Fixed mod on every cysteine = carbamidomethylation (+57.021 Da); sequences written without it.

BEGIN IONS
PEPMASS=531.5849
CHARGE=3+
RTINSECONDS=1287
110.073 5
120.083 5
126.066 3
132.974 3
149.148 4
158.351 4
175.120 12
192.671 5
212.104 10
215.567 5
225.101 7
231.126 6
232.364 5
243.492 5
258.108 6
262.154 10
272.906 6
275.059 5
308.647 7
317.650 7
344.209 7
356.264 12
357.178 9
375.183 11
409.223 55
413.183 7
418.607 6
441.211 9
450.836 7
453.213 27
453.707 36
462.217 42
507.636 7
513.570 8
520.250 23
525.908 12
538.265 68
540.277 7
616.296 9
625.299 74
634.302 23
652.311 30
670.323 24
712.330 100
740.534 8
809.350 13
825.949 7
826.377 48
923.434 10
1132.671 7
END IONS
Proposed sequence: EKHSSTPNSSEFSR
Conf.: 0.99
Mods: none
Formula: C65H101N21O26
Monoisotopic mass: 1591.7227 Da
Mass error: +6.4 ppm
Explained intensity: 77%
Protein match: Protein SREK1IP1 (SREK1IP1, Q8N9Q2)
Protein positions: 141-154
Neutral mass: 1591.733 Da
Peak labels: y1 = 175.12 | y2 = 262.15 | y3 = 409.22 | y4 = 538.27 | y5 = 625.30 | y6 = 712.33 | y7 = 826.38 | y8 = 923.43 | y8++ = 462.22 | b6 = 670.32 | b8++ = 441.21 | y4-H2O = 520.25 | y7-NH3 = 809.35 | y8-H2O++ = 453.21 | y8-NH3++ = 453.71 | b6-H2O = 652.31 | b7-H2O++ = 375.18 | prec-NH3+++ = 525.91 | int(PN) = 212.10 | int(HS) = 225.10 | int(HSST) = 413.18 | immonium H = 110.07 | immonium F = 120.08

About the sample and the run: Sample species: Homo sapiens. The digesting enzyme was trypsin. The experiment used HCD for fragmentation.